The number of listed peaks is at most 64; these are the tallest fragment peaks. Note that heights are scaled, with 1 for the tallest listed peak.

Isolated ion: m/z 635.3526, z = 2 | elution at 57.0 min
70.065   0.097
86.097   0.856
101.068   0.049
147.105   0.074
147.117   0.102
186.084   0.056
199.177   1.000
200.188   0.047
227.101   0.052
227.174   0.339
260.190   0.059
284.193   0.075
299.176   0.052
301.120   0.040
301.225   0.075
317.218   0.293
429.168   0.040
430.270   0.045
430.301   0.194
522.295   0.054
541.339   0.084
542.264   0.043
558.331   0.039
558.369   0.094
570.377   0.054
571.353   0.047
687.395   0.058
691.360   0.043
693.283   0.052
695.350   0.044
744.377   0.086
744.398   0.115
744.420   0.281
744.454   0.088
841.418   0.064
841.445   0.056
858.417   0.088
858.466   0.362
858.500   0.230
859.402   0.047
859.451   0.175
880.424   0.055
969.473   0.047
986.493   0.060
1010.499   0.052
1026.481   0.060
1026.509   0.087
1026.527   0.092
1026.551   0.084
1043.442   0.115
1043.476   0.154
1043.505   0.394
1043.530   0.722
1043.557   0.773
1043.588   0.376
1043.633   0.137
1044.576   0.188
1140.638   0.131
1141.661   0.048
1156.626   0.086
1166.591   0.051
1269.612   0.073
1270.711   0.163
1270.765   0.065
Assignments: 147.117 is y1, 260.190 is y2, 317.218 is y3, 430.301 is y4, 558.369 is y5, 687.395 is y6, 744.420 is y7, 858.466 is y8, 986.493 is y9, 1043.557 is y10, 522.295 is y10 2+, 1156.626 is y11, 227.174 is b2, 284.193 is b3, 1010.499 is b10, 541.339 is y5-NH3, 841.445 is y8-NH3, 969.473 is y9-NH3, 1026.527 is y10-NH3, 695.350 is b7-NH3, 199.177 is a2, 186.084 is int GQ, 429.168 is int QNGE, 86.097 is imm(L/I), 101.068 is imm(Q), 1044.576 is y10 isotope
Sequences that fit:
1. LIGQNGEQLGIK	confident
Formula: C55H96N16O18; Matched intensity: 55%; Backbone bonds with an ion: 11 of 11; Protein match: Translation initiation factor IF-3 (infC, A5VKX4); Residues: 14-25

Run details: Sample details: organism: Lactobacillus reuteri; strain: ATCC 23272; material: cell pellet; time: 60 h growth; medium: MRS broth, anaerobic. Proteins were proteolysed with trypsin. The experiment used TripleTOF 5600 as its mass spectrometer.